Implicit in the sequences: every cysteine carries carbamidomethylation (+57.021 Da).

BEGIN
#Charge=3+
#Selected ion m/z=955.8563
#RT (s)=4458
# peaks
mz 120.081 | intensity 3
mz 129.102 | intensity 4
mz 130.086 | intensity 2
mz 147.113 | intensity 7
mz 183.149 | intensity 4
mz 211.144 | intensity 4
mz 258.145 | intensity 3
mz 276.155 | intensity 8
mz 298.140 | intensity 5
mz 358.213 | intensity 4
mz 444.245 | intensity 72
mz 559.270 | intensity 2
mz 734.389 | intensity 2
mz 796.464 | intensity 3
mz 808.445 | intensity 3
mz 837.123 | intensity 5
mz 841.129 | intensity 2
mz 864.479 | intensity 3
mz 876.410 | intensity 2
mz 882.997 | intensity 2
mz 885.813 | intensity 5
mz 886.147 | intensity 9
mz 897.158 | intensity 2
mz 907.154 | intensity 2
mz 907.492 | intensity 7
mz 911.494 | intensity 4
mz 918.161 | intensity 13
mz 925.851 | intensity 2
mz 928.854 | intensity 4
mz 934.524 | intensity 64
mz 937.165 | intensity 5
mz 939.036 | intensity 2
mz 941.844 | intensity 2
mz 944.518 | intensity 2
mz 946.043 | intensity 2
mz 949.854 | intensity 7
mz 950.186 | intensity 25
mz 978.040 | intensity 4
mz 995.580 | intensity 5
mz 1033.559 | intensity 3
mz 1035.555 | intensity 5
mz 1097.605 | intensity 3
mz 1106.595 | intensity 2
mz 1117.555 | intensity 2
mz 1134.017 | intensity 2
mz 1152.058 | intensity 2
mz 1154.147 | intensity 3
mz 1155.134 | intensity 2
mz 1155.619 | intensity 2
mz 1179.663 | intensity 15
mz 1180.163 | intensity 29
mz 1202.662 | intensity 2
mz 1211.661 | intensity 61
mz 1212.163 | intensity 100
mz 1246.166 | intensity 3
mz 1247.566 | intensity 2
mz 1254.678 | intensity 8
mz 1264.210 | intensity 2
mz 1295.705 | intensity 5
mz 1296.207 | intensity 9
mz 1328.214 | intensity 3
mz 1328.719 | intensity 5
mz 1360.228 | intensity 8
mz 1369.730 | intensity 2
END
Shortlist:
1. LPFPIIDDRNRELAILLGM(ox)LDPAEK, 0.90
Modifications: oxidation on M19 | Chemical formula: C129H213N33O38S | Mass error: +0.0 ppm | Explained intensity: 81% | Precursor neutral mass: 2864.547 Da | Residues the ladder does not order: P4-D7, R9-L16, G18-M19, P22-A23
Fragment matches:
- y1, 147.11
- y2, 276.16
- y4, 444.25
- y5, 559.27
- y8, 876.41
- y17^2+, 978.04
- y18^2+, 1035.56
- y22^2+, 1254.68
- y23^2+, 1328.21
- y23^3+, 885.81
- y24^3+, 918.16
- b2, 211.14
- b3, 358.21
- b7, 796.46
- b8, 911.49
- b16^2+, 939.04
- b17^2+, 995.58
- b19^2+, 1097.61
- b20^2+, 1154.15
- b21^2+, 1211.66
- b23^2+, 1295.71
- b24^2+, 1360.23
- y1-H2O, 129.10
- y1-NH3, 130.09
- y2-H2O, 258.15
- y17-CH4SO^2+, 946.04
- y22-NH3^2+, 1246.17
- y23-CH4SO^2+, 1296.21
- b21-H2O^2+, 1202.66
- a2, 183.15
- parent-CH4SO^3+, 934.52
- parent-H2O^3+, 949.85
- parent-NH3^3+, 950.19
- internal-PAE, 298.14
- immonium F, 120.08
- y23^3+ isotope, 886.15
- b21^2+ isotope, 1212.16
- y23^2+ isotope, 1328.72

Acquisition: The biological source of the sample is Homo sapiens. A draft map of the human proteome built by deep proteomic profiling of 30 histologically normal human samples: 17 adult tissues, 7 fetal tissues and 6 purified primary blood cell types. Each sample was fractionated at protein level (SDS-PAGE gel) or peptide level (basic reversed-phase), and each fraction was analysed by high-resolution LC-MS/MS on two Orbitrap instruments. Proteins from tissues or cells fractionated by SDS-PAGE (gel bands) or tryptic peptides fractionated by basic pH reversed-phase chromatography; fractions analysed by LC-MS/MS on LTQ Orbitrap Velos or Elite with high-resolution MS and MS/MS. Sample details: clinical group: histologically normal; time: adult; material: liver; extract: SDS-PAGE gel protein fractionation; method: gel fractionation, LTQ Orbitrap Velos; fraction: 11. Digestion: trypsin. Fragmentation mode: HCD.